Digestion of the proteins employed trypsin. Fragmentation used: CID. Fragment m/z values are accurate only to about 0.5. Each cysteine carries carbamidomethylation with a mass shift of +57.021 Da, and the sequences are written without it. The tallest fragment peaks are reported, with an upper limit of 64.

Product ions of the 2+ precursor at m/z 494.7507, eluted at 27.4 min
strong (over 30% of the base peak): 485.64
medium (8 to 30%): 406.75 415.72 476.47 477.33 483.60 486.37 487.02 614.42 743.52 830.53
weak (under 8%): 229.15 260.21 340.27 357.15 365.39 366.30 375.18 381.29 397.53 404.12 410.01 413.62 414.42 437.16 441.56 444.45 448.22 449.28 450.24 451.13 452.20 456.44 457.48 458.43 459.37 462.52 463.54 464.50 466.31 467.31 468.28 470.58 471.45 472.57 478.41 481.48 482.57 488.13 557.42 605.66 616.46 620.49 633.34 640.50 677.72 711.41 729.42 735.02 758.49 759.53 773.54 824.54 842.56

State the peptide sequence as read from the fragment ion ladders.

Precursor m/z 494.7507 at 2+ works out to 987.487 Da neutral mass.

y series read C-terminus first; origin at water plus a proton (19.018):
y2 260.21: +241.19 = a gap (could be K/Q + L/I, in either order)
y4 486.37: +226.16 = a gap (could be E + P, or L/I + L/I, in either order)
y5 557.42: +71.05 = A
y6 614.42: +57.00 = G
y7 743.52: +129.10 = E
y8 830.53: +87.01 = S
Last y ion to MH+: 157.96 = a gap (could be A + S, or G + T, in either order)

b fragments, read from the N-terminus, starting with one proton (1.007):
b 375.18: +374.17 = a stretch of undetermined residues
b 729.42: +354.24 = a stretch of undetermined residues
b 842.56: +113.14 = L/I
Delta mass, final b ion to full peptide (MH+ minus water): 127.92 = K/Q

Putting the steps together: [gap 157.96]SEGA[gap 226.16]L(K/Q). This is not a full sequence. I and L are not distinguished.

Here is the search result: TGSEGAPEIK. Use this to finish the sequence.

The gap of 157.96 is TG, calculated 158.069.
The gap of 226.16 is PE, calculated 226.095.
The peptide's calculated mass is 987.487 Da.

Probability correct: 99%
Fragment assignments: 260.21 is y2, 486.37 is y4, 557.42 is y5, 614.42 is y6, 743.52 is y7, 830.53 is y8, 415.72 is y8++, 375.18 is b4, 729.42 is b8, 842.56 is b9, 406.75 is y8-H2O++, 357.15 is b4-H2O, 485.64 is parent-H2O++